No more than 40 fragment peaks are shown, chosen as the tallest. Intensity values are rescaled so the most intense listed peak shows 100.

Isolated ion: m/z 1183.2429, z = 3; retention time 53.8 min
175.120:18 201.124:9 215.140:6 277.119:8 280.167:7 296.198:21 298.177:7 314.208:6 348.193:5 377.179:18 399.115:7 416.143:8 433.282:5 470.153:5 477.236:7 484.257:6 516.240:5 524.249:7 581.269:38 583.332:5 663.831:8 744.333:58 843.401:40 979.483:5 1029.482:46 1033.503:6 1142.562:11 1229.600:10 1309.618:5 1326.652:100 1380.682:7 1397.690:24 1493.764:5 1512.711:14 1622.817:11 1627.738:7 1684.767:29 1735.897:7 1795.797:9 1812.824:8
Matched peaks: y1 = 175.120, b2 = 201.124, TI internal = 215.140, FE internal = 277.119, PSL-H2O internal = 280.167, b3-H2O = 296.198, PSL internal = 298.177, b3 = 314.208, SLF internal = 348.193, y3 = 377.179, QGDD internal = 416.143, SLFE internal = 477.236, PSLW internal = 484.257, y4 = 524.249, y5 = 581.269, y11²⁺ = 663.831, y6 = 744.333, y7 = 843.401, b9 = 979.483, y8 = 1029.482, y9 = 1142.562, y10 = 1229.600, y11-NH3 = 1309.618, y11 = 1326.652, b13 = 1380.682, y12 = 1397.690, b14 = 1493.764, y13 = 1512.711, b15 = 1622.817, y14 = 1627.738, y15 = 1684.767, b16 = 1735.897, y16-NH3 = 1795.797, y16 = 1812.824
Best candidate: ISLFEGANFKGN(deam)TIEIQGDDAPSLWVYGFSDR
Conf.: 0.65
Competing matches: ISLFEGAN(deam)FKGNTIEIQGDDAPSLWVYGFSDR, 0.25
These differ only in where the modification sits.
Protein: Beta-crystallin B1 (CRYBB1, P53674)

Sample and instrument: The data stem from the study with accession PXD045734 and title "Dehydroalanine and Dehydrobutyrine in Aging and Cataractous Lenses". This sample is of Homo sapiens origin. Experimental condition: material: lens fiber cells; extract: urea-insoluble fraction; lens region: outer nucleus. For digestion, trypsin was used. The peptide ions were fragmented by HCD; the mass spectrometer was Q Exactive.